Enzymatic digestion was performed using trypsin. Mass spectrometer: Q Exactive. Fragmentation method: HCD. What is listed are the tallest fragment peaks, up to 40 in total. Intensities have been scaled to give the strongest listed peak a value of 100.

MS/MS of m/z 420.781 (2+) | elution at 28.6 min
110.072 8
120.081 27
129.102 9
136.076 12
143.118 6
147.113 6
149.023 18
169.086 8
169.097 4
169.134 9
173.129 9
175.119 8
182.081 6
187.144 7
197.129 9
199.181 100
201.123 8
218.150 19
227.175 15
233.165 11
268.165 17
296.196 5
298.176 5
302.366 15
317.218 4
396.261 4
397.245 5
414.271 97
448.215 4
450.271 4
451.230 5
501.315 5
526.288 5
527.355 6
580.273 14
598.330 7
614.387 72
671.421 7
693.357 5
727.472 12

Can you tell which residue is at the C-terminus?
K (lysine).

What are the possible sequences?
{"LISIPVAK": "99%"}

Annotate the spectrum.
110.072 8 n/a
120.081 27 n/a
129.102 9 y1-H2O
136.076 12 n/a
143.118 6 n/a
147.113 6 y1
149.023 18 n/a
169.086 8 n/a
169.097 4 n/a
169.134 9 internal PV-CO
173.129 9 n/a
175.119 8 n/a
182.081 6 n/a
187.144 7 n/a
197.129 9 internal PV
199.181 100 a2
201.123 8 y2-NH3
218.150 19 y2
227.175 15 b2
233.165 11 n/a
268.165 17 internal PVA
296.196 5 b3-H2O
298.176 5 internal SIP
302.366 15 n/a
317.218 4 y3
396.261 4 y4-H2O
397.245 5 y4-NH3
414.271 97 y4
448.215 4 n/a
450.271 4 n/a
451.230 5 n/a
501.315 5 n/a
526.288 5 n/a
527.355 6 y5
580.273 14 n/a
598.330 7 n/a
614.387 72 y6
671.421 7 n/a
693.357 5 n/a
727.472 12 y7

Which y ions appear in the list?
y1, y2, y3, y4, y5, y6 and y7.

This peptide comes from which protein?
DNA topoisomerase 4 subunit A (parC, Q5ZRA3), residues 678 to 685.